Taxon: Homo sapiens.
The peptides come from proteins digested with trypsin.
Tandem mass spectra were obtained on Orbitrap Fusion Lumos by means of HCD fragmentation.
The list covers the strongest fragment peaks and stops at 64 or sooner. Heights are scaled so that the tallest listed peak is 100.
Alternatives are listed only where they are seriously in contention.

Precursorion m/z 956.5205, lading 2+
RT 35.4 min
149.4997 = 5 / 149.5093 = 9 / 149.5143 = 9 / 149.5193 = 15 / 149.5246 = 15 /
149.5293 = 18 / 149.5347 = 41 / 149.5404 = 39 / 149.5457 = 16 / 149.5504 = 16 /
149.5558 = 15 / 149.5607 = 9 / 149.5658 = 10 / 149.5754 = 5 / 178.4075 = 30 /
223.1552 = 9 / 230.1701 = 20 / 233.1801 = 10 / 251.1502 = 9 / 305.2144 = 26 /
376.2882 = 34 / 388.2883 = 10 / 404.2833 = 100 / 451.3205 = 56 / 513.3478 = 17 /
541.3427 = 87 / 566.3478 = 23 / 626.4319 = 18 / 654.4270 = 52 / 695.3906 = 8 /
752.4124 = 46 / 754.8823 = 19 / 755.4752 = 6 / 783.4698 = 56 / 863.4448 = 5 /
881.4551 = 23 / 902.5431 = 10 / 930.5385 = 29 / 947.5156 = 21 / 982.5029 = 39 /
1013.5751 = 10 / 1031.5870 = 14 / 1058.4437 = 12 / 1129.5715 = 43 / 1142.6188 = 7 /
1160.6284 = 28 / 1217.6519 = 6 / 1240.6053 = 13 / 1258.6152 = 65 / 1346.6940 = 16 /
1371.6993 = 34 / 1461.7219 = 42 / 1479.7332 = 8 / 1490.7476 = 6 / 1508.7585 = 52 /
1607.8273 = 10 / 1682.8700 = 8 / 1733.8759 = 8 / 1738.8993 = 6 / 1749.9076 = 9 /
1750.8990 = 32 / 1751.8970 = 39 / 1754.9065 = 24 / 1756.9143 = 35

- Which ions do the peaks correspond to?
  451.3205 = y1; 566.3478 = y2; 695.3906 = y3; 752.4124 = y4; 881.4551 = y5; 982.5029 = y6; 1129.5715 = y7; 1258.6152 = y8; 1371.6993 = y9; 1508.7585 = y10; 754.8823 = y10++; 404.2833 = b1; 541.3427 = b2; 654.4270 = b3; 783.4698 = b4; 930.5385 = b5; 1031.5870 = b6; 1160.6284 = b7; 1217.6519 = b8; 1346.6940 = b9; 1461.7219 = b10; 863.4448 = y5-H2O; 1240.6053 = y8-H2O; 1490.7476 = y10-H2O; 1013.5751 = b6-H2O; 1142.6188 = b7-H2O; 376.2882 = a1; 513.3478 = a2; 626.4319 = a3; 755.4752 = a4; 902.5431 = a5; 947.5156 = prec-H2O++; 223.1552 = HI-CO internal; 251.1502 = HI internal; 305.2144 = tag ion

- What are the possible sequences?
  [+304.2071]-VHIEFTEGEDK[+304.2071]
How sure: confident, 99%

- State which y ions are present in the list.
  y1, y2, y3, y4, y5, y6, y7, y8, y9 and y10.

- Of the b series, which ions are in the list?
  b1, b2, b3, b4, b5, b6, b7, b8, b9 and b10.